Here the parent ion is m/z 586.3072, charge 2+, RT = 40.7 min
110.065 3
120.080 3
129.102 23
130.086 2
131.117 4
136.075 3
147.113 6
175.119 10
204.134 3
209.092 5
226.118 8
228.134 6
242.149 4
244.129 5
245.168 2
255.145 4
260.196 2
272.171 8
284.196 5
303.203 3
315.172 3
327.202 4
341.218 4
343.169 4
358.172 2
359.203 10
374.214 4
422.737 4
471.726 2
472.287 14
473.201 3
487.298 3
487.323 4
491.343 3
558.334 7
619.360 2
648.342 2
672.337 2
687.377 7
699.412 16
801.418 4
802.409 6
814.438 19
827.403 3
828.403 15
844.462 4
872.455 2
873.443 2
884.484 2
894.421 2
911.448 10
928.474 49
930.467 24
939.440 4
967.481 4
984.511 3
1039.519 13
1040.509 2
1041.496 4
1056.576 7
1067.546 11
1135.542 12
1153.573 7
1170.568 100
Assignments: 175.119 = y1, 226.118 = b2-H2O, 244.129 = b2, 255.145 = y2-NH3, 272.171 = y2, 341.218 = int(NIL), 358.172 = b3, 359.203 = y3, 472.287 = y4, 473.201 = b4, 699.412 = y6, 814.438 = y7, 911.448 = y8-NH3, 928.474 = y8, 1056.576 = y9
Best match: DKNDNILSPR - 99%
Formula: C48H82N16O18
Calculated mass: 1170.5993 Da
Mass error: +0.5 ppm
Bond coverage: 8 of 9
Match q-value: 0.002
Neutral mass: 1170.600 Da
Order not shown by the fragments: N5-I6

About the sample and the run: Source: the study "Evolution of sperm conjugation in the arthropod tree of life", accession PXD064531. Sample conditions: organism: Cuerna striata; material: spermatostyles (pooled from several males); extract: SDS-PAGE gel slice, in-gel tryptic digest; fraction: gel slice 3. Digestion: trypsin. For these measurements the instrument was Orbitrap Fusion Lumos.